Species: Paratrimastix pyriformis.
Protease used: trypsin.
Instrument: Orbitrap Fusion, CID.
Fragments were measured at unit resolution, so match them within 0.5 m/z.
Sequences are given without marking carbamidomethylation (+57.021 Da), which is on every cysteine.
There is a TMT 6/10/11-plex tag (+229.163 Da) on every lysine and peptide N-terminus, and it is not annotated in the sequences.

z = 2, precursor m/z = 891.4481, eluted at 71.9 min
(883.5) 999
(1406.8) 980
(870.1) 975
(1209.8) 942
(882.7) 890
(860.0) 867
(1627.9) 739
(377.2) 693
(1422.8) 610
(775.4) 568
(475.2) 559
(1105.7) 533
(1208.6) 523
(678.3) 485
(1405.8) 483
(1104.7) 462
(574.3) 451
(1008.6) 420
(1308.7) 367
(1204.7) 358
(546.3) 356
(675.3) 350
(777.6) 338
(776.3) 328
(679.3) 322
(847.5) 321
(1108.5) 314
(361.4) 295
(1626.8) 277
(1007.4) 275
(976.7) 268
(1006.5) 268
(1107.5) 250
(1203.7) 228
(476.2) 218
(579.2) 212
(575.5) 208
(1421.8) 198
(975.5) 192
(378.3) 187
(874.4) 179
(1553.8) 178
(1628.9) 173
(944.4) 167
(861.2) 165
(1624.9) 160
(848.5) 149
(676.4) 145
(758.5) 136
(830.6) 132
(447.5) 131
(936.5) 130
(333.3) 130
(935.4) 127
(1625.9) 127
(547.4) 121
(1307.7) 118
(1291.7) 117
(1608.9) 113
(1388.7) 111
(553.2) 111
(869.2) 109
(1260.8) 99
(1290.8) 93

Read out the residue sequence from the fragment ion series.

The 2+ precursor ion, m/z 891.4481, has neutral mass 1780.882 Da.

y ladder, starting at 19.018 for water plus a proton, read from the C-terminus:
y? 377.2: +358.2 = a gap of unknown composition
y? 579.2: +202.0 = a gap, perhaps A + M, or D + S, or T + T
y? 678.3: +99.1 = V
y? 935.4: +257.1 = a gap, perhaps A + W, or C(+57.02) + P, or E + Q, or R + T
y? 1006.5: +71.1 = A
y? 1107.5: +101.0 = T
y? 1208.6: +101.1 = T
y? 1307.7: +99.1 = V
y? 1421.8: +114.1 = N
Whole peptide (MH+) minus the last y ion: 360.1 = M with the terminal +229.16

b-ion ladder, read starting at the N-terminus, from a single proton (1.007):
b1 361.4: +360.4 = M with the terminal +229.16
b2 475.2: +113.8 = N
b3 574.3: +99.1 = V
b4 675.3: +101.0 = T
b6 847.5: +172.2 = a gap, perhaps A + T, or D + G
b7 975.5: +128.0 = Q
b8 1104.7: +129.2 = E
b9 1203.7: +99.0 = V
b10 1290.8: +87.1 = S
b11 1405.8: +115.0 = D
Difference between MH+ less water and the last b ion: 358.1 = a gap of unknown composition

So far the sequence reads MNVTTAQEVSD(358.2 Da), with masses in place of the unread parts.

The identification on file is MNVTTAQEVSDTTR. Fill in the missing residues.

358.2: TTR, 358.196 by calculation
The peptide's calculated mass is 1780.883 Da.

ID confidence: 99%
Annotation: 333.3 [a1], 361.4 [b1], 377.2 [y3], 378.3 [y3 isotope], 475.2 [b2], 476.2 [b2 isotope], 546.3 [a3], 574.3 [b3], 575.5 [b3 isotope], 579.2 [y5], 675.3 [b4], 676.4 [b4 isotope], 678.3 [y6], 758.5 [b5-H2O], 830.6 [b6-NH3], 847.5 [b6], 848.5 [b6 isotope], 882.7 [prec-H2O++], 935.4 [y8], 975.5 [b7], 1006.5 [y9], 1104.7 [b8], 1107.5 [y10], 1203.7 [b9], 1208.6 [y11], 1290.8 [b10], 1307.7 [y12], 1388.7 [b11-NH3], 1405.8 [b11], 1421.8 [y13]